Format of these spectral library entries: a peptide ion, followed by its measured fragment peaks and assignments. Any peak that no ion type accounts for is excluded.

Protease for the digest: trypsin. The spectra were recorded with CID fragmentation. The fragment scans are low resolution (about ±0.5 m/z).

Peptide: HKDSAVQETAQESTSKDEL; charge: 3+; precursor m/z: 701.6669
525.37=696 b10-H2O++
534.13=1368 b10++ or b15+++
591.06=673 y5+
615.24=3577 b17+++
658.09=10000 b18+++
662.80=3040 b12++
692.15=792 y6+
800.40=1371 b15++
864.35=2317 b16++
921.92=2051 b17++
986.79=5088 b18++
Estimated confidence: 0.99